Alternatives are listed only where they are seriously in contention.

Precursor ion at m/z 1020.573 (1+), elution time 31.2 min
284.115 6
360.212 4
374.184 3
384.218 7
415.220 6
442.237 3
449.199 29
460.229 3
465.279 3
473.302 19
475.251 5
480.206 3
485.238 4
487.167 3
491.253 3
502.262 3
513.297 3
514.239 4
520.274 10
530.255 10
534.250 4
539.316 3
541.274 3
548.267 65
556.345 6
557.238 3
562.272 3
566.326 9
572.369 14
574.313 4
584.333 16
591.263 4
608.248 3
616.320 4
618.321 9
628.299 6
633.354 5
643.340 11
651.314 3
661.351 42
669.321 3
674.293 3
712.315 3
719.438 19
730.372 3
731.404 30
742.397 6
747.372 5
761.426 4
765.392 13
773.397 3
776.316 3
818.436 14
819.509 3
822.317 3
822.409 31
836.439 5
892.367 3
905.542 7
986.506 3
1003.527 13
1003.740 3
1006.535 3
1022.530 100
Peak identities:
- 473.30: y(4)
- 572.37: y(5)
- 719.44: y(6)
- 905.54: y(8)
- 449.20: b(4)
- 548.27: b(5)
- 661.35: b(6)
- 530.26: b(5)-H2O
- 643.34: b(6)-H2O
- 742.40: b(7)-H2O
- 520.27: a(5)
- 633.35: a(6)
- 1003.53: parent-NH3
Proposed peptides: {"DSVFVIVNK": 0.99}
Calculated mass: 1019.5651 Da
Share of listed intensity explained: 40%
Cleavages seen: 5 of 8
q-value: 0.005
Protein match: WD repeat-containing protein 75 (WDR75, Q8IWA0)
Residues: 113-121
Measured neutral mass: 1019.566 Da

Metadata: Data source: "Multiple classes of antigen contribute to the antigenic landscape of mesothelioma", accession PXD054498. The biological material was derived from Homo sapiens. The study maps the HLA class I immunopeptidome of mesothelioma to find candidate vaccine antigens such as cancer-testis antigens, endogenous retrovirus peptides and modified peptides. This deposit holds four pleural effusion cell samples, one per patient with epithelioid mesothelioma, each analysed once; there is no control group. Conditions of this sample: material: pleural effusion cells; clinical group: epithelioid malignant pleural mesothelioma; extract: HLA class I peptides (W6/32 immunoprecipitation). Prep note: protease digestion skipped. Instrument: Bruker Daltonics timsTOF series.